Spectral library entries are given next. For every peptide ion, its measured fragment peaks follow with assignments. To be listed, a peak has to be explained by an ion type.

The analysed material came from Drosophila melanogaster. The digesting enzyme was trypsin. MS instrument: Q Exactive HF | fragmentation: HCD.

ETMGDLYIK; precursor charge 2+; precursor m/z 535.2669
102.06[21] (a1)
104.05[100] (Imm-M)
129.10[76] (y1-H2O)
130.09[45] (y1-NH3)
136.08[82] (Imm-Y)
147.11[74] (y1)
203.10[19] (a2)
213.09[26] (b2-H2O)
231.10[10] (b2)
242.19[5] (y2-H2O)
260.20[41] (y2)
286.14[36] (GDL internal)
304.10[26] (MGD internal)
344.12[7] (b3-H2O)
392.18[7] (DLY internal)
417.18[7] (MGDL internal)
423.26[23] (y3)
449.20[24] (GDLY internal)
516.18[16] (b5-H2O)
651.37[9] (y5)
708.39[74] (y6)
839.43[19] (y7)
Estimated probability: 99%

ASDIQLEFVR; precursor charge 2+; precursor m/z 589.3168
101.07[21] (Imm-Q)
102.06[24] (Imm-E)
120.08[100] (Imm-F)
131.08[16] (a2)
141.07[14] (b2-H2O)
158.09[11] (y1-NH3)
159.08[20] (b2)
175.12[73] (y1)
256.09[51] (b3-H2O)
274.10[50] (b3)
274.19[10] (y2)
421.26[29] (y3)
550.30[32] (y4)
663.38[64] (y5)
773.43[16] (y6-H2O)
774.42[27] (y6-NH3)
791.44[77] (y6)
904.53[17] (y7)
1019.55[20] (y8)
Estimated probability: 99%

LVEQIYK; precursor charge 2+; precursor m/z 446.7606
101.07[29] (Imm-Q)
102.06[9] (Imm-E)
129.10[73] (y1-H2O)
130.09[27] (y1-NH3)
136.08[35] (Imm-Y)
147.11[46] (y1)
185.16[100] (a2)
213.16[20] (b2)
292.17[8] (y2-H2O)
310.18[43] (y2)
353.18[13] (EQI-H2O internal)
357.18[28] (VEQ internal)
371.19[14] (EQI internal)
423.26[15] (y3)
470.26[6] (b4)
534.29[6] (y4-NH3)
551.32[6] (y4)
662.35[10] (y5-H2O)
680.36[40] (y5)
779.43[13] (y6)
Estimated probability: 99%

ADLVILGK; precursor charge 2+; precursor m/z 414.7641
129.10[82] (y1-H2O)
130.09[26] (y1-NH3)
147.11[43] (y1)
159.08[41] (a2)
186.12[21] (y2-H2O)
187.07[36] (b2)
187.11[8] (y2-NH3)
204.13[100] (y2)
300.16[27] (b3)
317.22[93] (y3)
399.22[9] (b4)
430.30[72] (y4)
529.37[42] (y5)
642.45[27] (y6)
757.48[11] (y7)
Estimated probability: 99%

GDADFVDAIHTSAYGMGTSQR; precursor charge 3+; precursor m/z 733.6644
101.07[18] (Imm-Q)
104.05[12] (Imm-M)
110.07[77] (Imm-H)
120.08[100] (Imm-F)
136.08[36] (Imm-Y)
141.07[6] (SA-H2O internal)
145.06[25] (a2)
159.08[15] (SA internal)
173.06[53] (b2)
175.12[33] (y1)
187.07[24] (DA internal)
215.10[7] (VD internal)
216.10[24] (a3)
219.15[14] (FV-CO internal)
226.08[8] (b3-H2O)
235.11[19] (AY internal)
239.11[20] (HT internal)
244.09[30] (b3)
247.14[8] (FV internal)
251.15[11] (IH internal)
263.10[15] (DF internal)
286.14[18] (VDA internal)
292.13[8] (AYG internal)
302.10[11] (DAD internal)
334.14[10] (ADF internal)
341.11[15] (b4-H2O)
359.12[25] (b4)
362.17[15] (DFV internal)
390.21[9] (y3)
433.21[14] (ADFV internal)
437.22[9] (DAIH internal)
478.20[7] (a5)
491.26[12] (y4)
506.19[12] (b5)
639.29[31] (y12-H2O++)
648.29[32] (y12++)
679.32[16] (y6)
695.83[6] (y13-H2O++)
736.34[56] (y7)
740.36[8] (y14++)
788.86[7] (y15-H2O++)
797.87[14] (y15++)
838.40[8] (y16-H2O++)
847.40[14] (y16++)
899.41[33] (y8)
920.94[9] (y17++)
970.44[25] (y9)
978.45[7] (y18++)
1057.47[53] (y10)
1158.52[68] (y11)
1277.57[7] (y12-H2O)
1295.58[38] (y12)
Estimated probability: 99%